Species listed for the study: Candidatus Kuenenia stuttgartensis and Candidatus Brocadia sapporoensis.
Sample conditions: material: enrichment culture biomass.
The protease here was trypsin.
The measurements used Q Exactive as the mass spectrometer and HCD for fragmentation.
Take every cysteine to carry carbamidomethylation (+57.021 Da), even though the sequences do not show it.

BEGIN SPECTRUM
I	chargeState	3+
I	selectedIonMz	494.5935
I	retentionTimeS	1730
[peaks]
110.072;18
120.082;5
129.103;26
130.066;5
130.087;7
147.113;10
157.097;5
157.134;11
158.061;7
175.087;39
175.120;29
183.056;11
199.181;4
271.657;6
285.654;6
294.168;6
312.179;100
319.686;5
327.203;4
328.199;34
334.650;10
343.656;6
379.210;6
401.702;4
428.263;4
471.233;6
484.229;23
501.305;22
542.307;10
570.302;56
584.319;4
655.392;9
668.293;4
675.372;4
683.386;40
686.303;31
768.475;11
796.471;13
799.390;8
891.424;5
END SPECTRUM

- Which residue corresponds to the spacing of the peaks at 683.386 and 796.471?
  The gap equals 113.085 and corresponds to leucine or isoleucine (L/I), which has a residue mass of 113.084.

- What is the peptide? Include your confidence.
  VGRQEIIW[Oxidation]GDHR
Estimated probability: 0.90

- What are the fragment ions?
  312.18: y2+, 570.30: b5+, 683.39: b6+, 686.30: y5+, 175.12: y1+, 129.10: a2+, 484.23: y4+, 110.07: immonium H, 796.47: b7+, 768.48: a7+, 334.65: y5-H2O++, 542.31: a5+, 655.39: a6+, 799.39: y6+, 294.17: y2-H2O+, 343.66: y5++, 471.23: internal GRQE, 285.65: b5++, 157.10: b2+, 668.29: y5-H2O+

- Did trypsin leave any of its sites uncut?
  Yes, 1: after R3.

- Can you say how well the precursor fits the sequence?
  Error +3.5 ppm vs. calculated m/z 494.5918.